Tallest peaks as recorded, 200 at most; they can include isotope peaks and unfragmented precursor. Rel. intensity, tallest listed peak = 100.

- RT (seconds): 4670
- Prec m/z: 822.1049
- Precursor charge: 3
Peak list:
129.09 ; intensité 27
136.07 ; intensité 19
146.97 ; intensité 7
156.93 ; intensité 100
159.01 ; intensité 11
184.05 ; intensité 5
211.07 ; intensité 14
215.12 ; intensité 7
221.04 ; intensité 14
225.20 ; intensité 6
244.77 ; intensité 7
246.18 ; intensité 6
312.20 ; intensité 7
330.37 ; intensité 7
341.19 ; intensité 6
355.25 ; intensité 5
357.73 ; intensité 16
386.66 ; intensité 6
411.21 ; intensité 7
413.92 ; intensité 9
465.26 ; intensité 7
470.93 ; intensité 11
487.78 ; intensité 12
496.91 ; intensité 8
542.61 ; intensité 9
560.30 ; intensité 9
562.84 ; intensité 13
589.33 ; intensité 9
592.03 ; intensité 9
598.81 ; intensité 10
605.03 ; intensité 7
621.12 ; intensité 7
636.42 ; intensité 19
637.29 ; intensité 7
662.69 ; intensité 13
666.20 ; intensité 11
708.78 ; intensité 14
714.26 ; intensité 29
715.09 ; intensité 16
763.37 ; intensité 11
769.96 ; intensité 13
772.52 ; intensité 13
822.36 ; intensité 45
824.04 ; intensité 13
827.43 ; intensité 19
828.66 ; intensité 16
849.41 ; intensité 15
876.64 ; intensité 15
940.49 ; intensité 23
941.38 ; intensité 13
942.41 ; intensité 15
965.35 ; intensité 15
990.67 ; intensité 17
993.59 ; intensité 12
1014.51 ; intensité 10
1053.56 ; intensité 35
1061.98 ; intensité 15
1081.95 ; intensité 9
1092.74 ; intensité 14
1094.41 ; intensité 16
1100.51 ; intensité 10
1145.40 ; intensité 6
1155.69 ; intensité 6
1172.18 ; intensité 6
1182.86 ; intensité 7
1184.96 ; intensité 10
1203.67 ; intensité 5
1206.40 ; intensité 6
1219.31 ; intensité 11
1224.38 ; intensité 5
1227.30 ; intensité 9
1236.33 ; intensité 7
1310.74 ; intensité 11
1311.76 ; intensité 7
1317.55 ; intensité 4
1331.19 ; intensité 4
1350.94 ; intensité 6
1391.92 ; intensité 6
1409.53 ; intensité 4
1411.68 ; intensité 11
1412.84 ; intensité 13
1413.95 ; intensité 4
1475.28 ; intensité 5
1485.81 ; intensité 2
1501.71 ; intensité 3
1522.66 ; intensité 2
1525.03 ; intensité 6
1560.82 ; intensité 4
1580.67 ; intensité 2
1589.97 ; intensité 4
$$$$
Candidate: RM(ox)EPIAIIITDTEISEFDVKK
How sure: high, 98%
Runners-up: none in contention
Modifications: oxidation on M2
Molecular formula: C109H182N26O36S
Calculated monoisotopic mass: 2463.2931 Da
Mass error: -0.1 ppm
Share of listed intensity explained: 30%
Backbone bonds with an ion: 10 of 20
Protein match: A-kinase anchor protein 5 (Akap5, D3YVF0)
Position in protein: 652-672
Species: Mus musculus
Measured neutral mass: 2463.293 Da
Residues whose order the peaks leave open: R1-A6, I14-E16, F17-K20
Fragment annotation: 146.97 (y1), 636.42 (y5), 965.35 (y8), 1094.41 (y9), 598.81 (y10++), 1310.74 (y11), 1411.68 (y12), 763.37 (y13++), 714.26 (b6), 357.73 (b6++), 827.43 (b7), 940.49 (b8), 470.93 (b8++), 1053.56 (b9), 589.33 (y10-H2O++), 129.09 (a1 or y1-H2O), 637.29 (y5 iso1), 715.09 (b6 iso1), 941.38 (b8 iso1), 1311.76 (y11 iso1)

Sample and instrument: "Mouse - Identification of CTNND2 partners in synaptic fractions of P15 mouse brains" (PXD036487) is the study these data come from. Biological source: Mus musculus. Experimental condition: strain: Swiss; material: brain synaptic membrane fraction; time: postnatal day 15. Digest: trypsin. Precursors were fragmented using HCD; instrument: Orbitrap Fusion. Fragments were measured at unit resolution, so match them within 0.5 m/z.